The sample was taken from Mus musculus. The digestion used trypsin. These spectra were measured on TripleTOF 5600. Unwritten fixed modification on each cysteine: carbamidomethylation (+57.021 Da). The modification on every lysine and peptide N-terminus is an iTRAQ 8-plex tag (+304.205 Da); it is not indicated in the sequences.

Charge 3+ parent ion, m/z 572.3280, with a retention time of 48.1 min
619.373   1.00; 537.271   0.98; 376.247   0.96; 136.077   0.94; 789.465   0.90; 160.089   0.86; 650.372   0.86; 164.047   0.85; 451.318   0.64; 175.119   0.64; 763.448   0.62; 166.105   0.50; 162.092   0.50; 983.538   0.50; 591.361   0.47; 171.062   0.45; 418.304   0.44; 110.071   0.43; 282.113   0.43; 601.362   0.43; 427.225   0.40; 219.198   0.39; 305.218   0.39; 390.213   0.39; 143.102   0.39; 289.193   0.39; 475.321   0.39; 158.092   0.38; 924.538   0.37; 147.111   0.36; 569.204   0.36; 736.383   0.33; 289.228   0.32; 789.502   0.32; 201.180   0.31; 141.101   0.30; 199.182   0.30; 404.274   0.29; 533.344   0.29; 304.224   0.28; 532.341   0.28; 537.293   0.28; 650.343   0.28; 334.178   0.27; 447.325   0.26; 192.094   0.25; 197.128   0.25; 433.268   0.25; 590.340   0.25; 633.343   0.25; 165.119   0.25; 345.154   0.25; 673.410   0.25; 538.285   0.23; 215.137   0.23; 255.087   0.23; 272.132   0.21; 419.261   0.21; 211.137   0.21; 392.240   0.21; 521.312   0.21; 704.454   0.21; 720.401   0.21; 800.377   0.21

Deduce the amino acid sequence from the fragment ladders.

For the precursor at m/z 572.3280 in charge state 3+, the neutral mass is 1713.962 Da.

Here is the y series, read from the C-terminus and starting from water plus a proton (19.018):
y1 175.119: +156.101 = R
y3 390.213: +215.094 = possibly N + T, or Q + S (order not shown)
y4 537.271: +147.058 = F
y5 650.372: +113.101 = L/I
y6 763.448: +113.076 = L/I
y8 983.538: +220.090 = possibly G + Y (order not shown)
Taking the last y ion from MH+ leaves 731.43 = a stretch that the mass alone does not identify

In the b series, reading runs from the N-terminus and begins at a proton (1.007):
b1 376.247: +375.240 = A with the terminal +304.21
b2 475.321: +99.074 = V
b3 532.341: +57.020 = G
b4 619.373: +87.032 = S
b6 789.465: +170.092 = possibly A + V, or G + L/I (order not shown)

Between the cleavages of b 619.373 and y 983.538, by the precursor mass: 113.07 = L/I
Between the cleavages of b 789.465 and y 983.538, by the precursor mass: 57.03 = G
Between the cleavages of b 789.465 and y 763.448, by the precursor mass: 163.06 = Y

That gives AVGSLGYLLF[215.094]R; these steps do not settle the rest. Each L may be isoleucine.

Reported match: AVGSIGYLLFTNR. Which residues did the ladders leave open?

215.094 = TN (calculated 215.091)
The peptide's calculated mass is 1713.972 Da.

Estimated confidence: secure
Identified fragments: {"136.077": "immonium Y", "158.092": "y1-NH3", "175.119": "y1", "272.132": "y2-NH3", "334.178": "IGY internal", "376.247": "b1", "390.213": "y3", "447.325": "a2", "475.321": "b2", "532.341": "b3", "537.271": "y4", "601.362": "b4-H2O", "619.373": "b4", "633.343": "y5-NH3", "650.372": "y5", "763.448": "y6", "789.465": "b6", "983.538": "y8"}